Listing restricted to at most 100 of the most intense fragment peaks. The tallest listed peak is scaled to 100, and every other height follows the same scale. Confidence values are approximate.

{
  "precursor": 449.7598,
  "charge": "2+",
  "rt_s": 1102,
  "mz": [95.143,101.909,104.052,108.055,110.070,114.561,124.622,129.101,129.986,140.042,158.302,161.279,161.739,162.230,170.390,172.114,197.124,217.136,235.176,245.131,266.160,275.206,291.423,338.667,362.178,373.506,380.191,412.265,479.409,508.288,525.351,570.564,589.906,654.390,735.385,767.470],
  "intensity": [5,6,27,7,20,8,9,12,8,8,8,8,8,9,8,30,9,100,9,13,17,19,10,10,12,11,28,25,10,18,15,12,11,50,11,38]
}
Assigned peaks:
immonium M: 104.052
immonium H: 110.070
y1-H2O: 129.101
a2: 217.136
b2: 245.131
internal HK: 266.160
y2: 275.206
internal EIH-H2O: 362.178
internal EIH: 380.191
y3: 412.265
internal EIHK: 508.288
y4: 525.351
y5: 654.390
b6-NH3: 735.385
y6: 767.470
Possible sequences:
* MIEIHKK: 0.99
Theoretical neutral mass: 897.5106 Da
Bond coverage: 5 of 6
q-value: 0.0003
Protein match: Knr4/Smi1-like domain-containing protein (Fjoh_4157, A5FCA9)
Location: 1-7
Neutral mass: 897.505 Da
Residues whose order the peaks leave open: none

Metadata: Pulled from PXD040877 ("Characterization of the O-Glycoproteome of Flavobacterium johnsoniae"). This one is from Flavobacterium johnsoniae UW101. The sample: strain: UW101; material: soluble fraction; extract: SDS-PAGE gel bands, trypsin digest. Enzymatic digestion was performed using trypsin. MS instrument: Orbitrap Fusion Lumos.